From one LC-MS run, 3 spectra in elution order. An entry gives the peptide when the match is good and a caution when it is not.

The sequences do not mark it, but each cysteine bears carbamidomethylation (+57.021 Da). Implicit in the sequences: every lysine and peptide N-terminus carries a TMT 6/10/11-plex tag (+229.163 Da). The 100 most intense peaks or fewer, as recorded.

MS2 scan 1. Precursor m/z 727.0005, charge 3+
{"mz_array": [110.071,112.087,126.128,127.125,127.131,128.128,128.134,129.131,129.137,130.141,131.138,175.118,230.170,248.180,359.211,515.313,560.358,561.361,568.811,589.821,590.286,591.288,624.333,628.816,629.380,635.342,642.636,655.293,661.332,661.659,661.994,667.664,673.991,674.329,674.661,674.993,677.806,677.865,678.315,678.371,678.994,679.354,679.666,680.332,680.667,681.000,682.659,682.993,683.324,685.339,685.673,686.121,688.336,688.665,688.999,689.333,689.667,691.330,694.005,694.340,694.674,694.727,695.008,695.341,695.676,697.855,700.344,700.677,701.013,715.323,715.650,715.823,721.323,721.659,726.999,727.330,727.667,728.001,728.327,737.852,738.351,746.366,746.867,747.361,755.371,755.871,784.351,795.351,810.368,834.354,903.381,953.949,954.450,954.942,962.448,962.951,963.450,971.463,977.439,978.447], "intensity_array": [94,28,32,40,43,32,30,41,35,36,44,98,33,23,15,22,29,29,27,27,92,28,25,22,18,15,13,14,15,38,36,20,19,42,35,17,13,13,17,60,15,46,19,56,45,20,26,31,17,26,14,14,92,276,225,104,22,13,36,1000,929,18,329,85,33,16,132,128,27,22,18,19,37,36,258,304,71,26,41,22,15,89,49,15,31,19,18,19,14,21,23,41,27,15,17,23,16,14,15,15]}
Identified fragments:
| m/z | ion |
|---|---|
| 175.118 | y1 |
| 590.286 | y5 |
| 834.354 | y7 |
| 359.211 | b1 |
| 515.313 | b2 |
| 589.821 | b7++ |
| 737.852 | b9++ |
| 795.351 | b10++ |
| 903.381 | y8-H3PO4 |
| 715.323 | y12-H3PO4++ |
| 635.342 | b3-NH3 |
| 624.333 | b8-H3PO4++ |
| 746.366 | b10-H3PO4++ |
| 953.949 | b14-H3PO4++ |
| 694.340 | parent-H3PO4+++ |
| 721.323 | parent-NH3+++ |
| 726.999 | parent+++ |
| 110.071 | imm H |
| 112.087 | imm R-NH3 |
| 230.170 | tag ion |
| 126.128 | reporter |
| 127.125 | reporter |
| 127.131 | reporter |
| 128.128 | reporter |
| 128.134 | reporter |
| 129.131 | reporter |
| 129.137 | reporter |
| 130.141 | reporter |
| 131.138 | reporter |
| 591.288 | y5 13C |
| 694.674 | parent-H3PO4+++ 13C |
| 695.008 | parent-H3PO4+++ 13C2 |
| 695.341 | parent-H3PO4+++ 13C3 |
| 715.823 | y12-H3PO4++ 13C |
| 721.659 | parent-NH3+++ 13C |
| 727.330 | parent+++ 13C |
| 727.667 | parent+++ 13C2 |
| 728.001 | parent+++ 13C3 |
| 738.351 | b9++ 13C |
| 746.867 | b10-H3PO4++ 13C |
| 954.450 | b14-H3PO4++ 13C |
Peptide: ERHPSWRS[+79.9663]EDQGTER, probability 75%; alternatively ERHPS[+79.9663]WRSEDQGTER, probability 25%
The peaks do not settle the modification site.

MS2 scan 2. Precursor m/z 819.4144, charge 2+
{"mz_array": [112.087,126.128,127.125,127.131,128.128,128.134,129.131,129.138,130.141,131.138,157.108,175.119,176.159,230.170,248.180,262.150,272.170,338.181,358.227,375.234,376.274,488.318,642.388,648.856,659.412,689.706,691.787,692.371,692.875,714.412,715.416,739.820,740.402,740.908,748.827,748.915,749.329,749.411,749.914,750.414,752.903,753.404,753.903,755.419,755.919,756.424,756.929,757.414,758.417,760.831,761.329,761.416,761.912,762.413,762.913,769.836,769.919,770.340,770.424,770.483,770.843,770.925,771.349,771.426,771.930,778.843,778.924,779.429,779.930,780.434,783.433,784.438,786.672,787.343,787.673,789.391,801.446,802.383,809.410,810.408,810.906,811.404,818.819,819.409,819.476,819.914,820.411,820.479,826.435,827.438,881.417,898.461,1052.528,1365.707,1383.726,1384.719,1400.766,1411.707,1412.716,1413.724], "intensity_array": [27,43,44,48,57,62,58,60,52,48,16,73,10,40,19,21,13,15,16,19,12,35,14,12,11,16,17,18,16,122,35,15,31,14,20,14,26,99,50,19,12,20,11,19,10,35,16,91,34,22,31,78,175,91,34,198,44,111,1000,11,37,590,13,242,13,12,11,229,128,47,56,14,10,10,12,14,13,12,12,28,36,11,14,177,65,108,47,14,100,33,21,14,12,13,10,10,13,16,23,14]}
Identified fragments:
| m/z | ion |
|---|---|
| 175.119 | y1 |
| 262.150 | y2 |
| 375.234 | y3 |
| 488.318 | y4 |
| 714.412 | y6 |
| 881.417 | y7 |
| 358.227 | b1 |
| 642.388 | b3 |
| 757.414 | b4 |
| 157.108 | y1-H2O |
| 783.433 | y7-H3PO4 |
| 898.461 | y8-H3PO4 |
| 826.435 | b5-H3PO4 |
| 1052.528 | b7-H3PO4 |
| 770.424 | parent-H3PO4++ |
| 810.408 | parent-H2O++ |
| 810.906 | parent-NH3++ |
| 819.409 | parent++ |
| 112.087 | imm R-NH3 |
| 230.170 | tag ion |
| 126.128 | reporter |
| 127.125 | reporter |
| 127.131 | reporter |
| 128.128 | reporter |
| 128.134 | reporter |
| 129.131 | reporter |
| 129.138 | reporter |
| 130.141 | reporter |
| 131.138 | reporter |
| 715.416 | y6 13C |
| 758.417 | b4 13C |
| 770.925 | parent-H3PO4++ 13C |
| 771.426 | parent-H3PO4++ 13C2 |
| 771.930 | parent-H3PO4++ 13C3 |
| 784.438 | y7-H3PO4 13C |
| 811.404 | parent-NH3++ 13C |
| 819.914 | parent++ 13C |
| 820.411 | parent++ 13C2 |
| 827.438 | b5-H3PO4 13C |
Peptide: QQRDS[+79.9663]PELLSR, probability 99%
Precursor error: +0.3 ppm

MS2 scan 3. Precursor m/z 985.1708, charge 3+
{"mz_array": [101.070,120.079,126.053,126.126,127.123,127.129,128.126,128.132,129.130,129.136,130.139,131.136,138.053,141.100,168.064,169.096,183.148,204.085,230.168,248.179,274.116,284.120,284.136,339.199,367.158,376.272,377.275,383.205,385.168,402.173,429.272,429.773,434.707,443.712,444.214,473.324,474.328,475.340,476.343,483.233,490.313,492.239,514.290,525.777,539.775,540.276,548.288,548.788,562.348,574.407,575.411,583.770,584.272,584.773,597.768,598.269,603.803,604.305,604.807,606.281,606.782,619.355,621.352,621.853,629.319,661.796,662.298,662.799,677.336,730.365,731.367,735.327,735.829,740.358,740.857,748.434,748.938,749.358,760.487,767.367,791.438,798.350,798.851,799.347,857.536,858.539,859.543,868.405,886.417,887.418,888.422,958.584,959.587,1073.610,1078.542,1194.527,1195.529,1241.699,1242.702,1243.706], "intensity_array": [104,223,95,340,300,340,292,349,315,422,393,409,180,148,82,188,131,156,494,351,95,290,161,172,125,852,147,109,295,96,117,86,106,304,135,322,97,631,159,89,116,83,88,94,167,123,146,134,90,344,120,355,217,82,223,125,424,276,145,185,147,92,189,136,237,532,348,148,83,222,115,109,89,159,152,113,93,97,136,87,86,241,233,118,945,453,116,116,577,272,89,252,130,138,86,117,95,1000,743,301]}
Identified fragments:
| m/z | ion |
|---|---|
| 376.272 | y1 |
| 475.340 | y2 |
| 574.407 | y3 |
| 760.487 | y4 |
| 857.536 | y5 |
| 429.272 | y5++ |
| 958.584 | y6 |
| 1073.610 | y7 |
| 1241.699 | y9 |
| 621.352 | y9++ |
| 514.290 | b2 |
| 629.319 | b3 |
| 730.365 | b4 |
| 1194.527 | b8 |
| 597.768 | b8++ |
| 661.796 | b9++ |
| 735.327 | b10++ |
| 886.417 | b6-H3PO4 |
| 443.712 | b6-H3PO4++ |
| 492.239 | b7-H3PO4++ |
| 798.350 | b12-H2O++ |
| 141.100 | int. PA-CO |
| 169.096 | int. PA |
| 284.120 | int. PAD |
| 284.136 | int. PW |
| 339.199 | int. PLQ |
| 383.205 | int. PWV |
| 385.168 | int. PADT |
| 101.070 | imm Q |
| 120.079 | imm F |
| 230.168 | tag ion |
| 126.126 | reporter |
| 127.123 | reporter |
| 127.129 | reporter |
| 128.126 | reporter |
| 128.132 | reporter |
| 129.130 | reporter |
| 129.136 | reporter |
| 130.139 | reporter |
| 131.136 | reporter |
| 377.275 | y1 13C |
| 429.773 | y5++ 13C |
| 444.214 | b6-H3PO4++ 13C |
| 476.343 | y2 13C |
| 575.411 | y3 13C |
| 598.269 | b8++ 13C |
| 621.853 | y9++ 13C |
| 662.298 | b9++ 13C |
| 662.799 | b9++ 13C2 |
| 731.367 | b4 13C |
| 735.829 | b10++ 13C |
| 798.851 | b12-H2O++ 13C |
| 799.347 | b12-H2O++ 13C2 |
| 858.539 | y5 13C |
| 859.543 | y5 13C2 |
| 887.418 | b6-H3PO4 13C |
| 888.422 | b6-H3PO4 13C2 |
| 959.587 | y6 13C |
| 1195.529 | b8 13C |
| 1242.702 | y9 13C |
| 1243.706 | y9 13C2 |
Peptide: FHDTSS[+79.9663]PLQFGSVPADTPWVVK, probability 95%
Precursor error: +2.6 ppm

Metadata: This sample is of Danio rerio origin. Conditions of this sample: material: liver; extract: IMAC phosphopeptide enrichment; tmt mix: wild type and elovl6 knockout livers. Cleaved with trypsin. Recorded with HCD fragmentation (instrument: Q Exactive Plus).